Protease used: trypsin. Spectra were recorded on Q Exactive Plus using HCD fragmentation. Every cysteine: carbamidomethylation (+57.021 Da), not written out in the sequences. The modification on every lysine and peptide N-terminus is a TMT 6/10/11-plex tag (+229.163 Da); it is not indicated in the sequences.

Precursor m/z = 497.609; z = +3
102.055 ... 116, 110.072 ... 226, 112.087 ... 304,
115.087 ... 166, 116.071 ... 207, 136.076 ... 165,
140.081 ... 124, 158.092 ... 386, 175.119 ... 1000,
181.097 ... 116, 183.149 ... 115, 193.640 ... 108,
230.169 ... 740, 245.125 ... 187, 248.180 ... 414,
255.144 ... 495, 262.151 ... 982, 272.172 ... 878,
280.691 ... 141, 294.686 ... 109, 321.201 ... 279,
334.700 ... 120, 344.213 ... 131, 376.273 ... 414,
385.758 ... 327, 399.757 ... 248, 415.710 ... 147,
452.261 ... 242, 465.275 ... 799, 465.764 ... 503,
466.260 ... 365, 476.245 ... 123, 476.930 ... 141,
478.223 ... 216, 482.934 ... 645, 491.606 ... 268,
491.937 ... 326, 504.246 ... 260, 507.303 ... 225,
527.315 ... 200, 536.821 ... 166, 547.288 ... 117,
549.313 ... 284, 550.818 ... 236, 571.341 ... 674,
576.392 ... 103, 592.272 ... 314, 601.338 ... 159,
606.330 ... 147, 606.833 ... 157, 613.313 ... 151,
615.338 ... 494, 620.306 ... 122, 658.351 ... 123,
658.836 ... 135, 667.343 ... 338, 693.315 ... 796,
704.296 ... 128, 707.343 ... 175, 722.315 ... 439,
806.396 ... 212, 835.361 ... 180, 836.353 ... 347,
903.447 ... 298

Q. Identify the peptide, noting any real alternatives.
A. RTTPLTNSESR
Est. probability: 0.99
Other possibilities: -

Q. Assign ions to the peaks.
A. 102.055 is E immonium | 112.087 is R-NH3 immonium | 158.092 is y1-NH3 | 175.119 is y1 | 193.640 is b1++ | 230.169 is intact tag | 245.125 is y2-NH3 | 262.151 is y2 | 294.686 is b3++ | 334.700 is b4-NH3++ | 399.757 is b5++ | 478.223 is y4 | 491.606 is parent-H2O+++ | 491.937 is parent-NH3+++ | 507.303 is b7++ | 550.818 is b8++ | 571.341 is b3-NH3 | 592.272 is y5 | 606.330 is b9-H2O++ | 606.833 is b9-NH3++ | 615.338 is b9++ | 693.315 is y6 | 806.396 is y7 | 903.447 is y8

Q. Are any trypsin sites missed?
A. 1, on the C-terminal side of R1.

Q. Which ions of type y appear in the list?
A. y1, y2, y4, y5, y6, y7 and y8.

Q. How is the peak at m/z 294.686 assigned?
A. The ion b3++ accounts for m/z 294.686: the first 3 residues (RTT), charge 2+.

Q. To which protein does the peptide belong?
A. Fibrosin like 1 (FBRSL1, A0A8V0ZPQ2), residues 1254 to 1264.